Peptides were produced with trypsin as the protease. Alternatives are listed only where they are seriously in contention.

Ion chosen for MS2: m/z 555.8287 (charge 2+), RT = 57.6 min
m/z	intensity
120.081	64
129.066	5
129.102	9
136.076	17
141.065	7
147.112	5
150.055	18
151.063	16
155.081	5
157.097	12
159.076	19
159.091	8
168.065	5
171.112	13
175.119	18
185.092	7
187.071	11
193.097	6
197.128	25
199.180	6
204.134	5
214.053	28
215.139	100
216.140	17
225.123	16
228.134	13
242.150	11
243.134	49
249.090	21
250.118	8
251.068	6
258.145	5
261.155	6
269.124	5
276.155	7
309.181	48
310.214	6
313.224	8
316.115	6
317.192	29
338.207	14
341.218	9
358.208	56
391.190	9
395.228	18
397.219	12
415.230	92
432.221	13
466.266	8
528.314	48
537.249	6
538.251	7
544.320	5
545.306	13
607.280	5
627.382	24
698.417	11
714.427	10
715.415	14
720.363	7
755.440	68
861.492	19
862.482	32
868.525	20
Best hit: ELIGAVIGPGGK
How sure: secure
Chemical formula: C50H87N13O15 | Calculated monoisotopic mass: 1109.6445 Da | Intensity explained: 51% | Bonds covered: 10 of 11 | Neutral mass: 1109.643 Da | Order not shown by the fragments: E1-L2
Peak labels:
mz,ion
215.14,a2
415.23,y5
755.44,y9
358.21,y4
243.13,b2
528.31,y6
627.38,y7
868.53,y10
395.23,b4-H2O
225.12,b2-H2O
338.21,b3-H2O
228.13,int. GAV
171.11,int. IG
698.42,y8
242.15,int. IGA
129.10,y1-H2O
341.22,int. IGAV
466.27,b5-H2O
261.16,y3
155.08,int. GP
147.11,y1
269.12,int. GPGG
129.07,int. GA
204.13,y2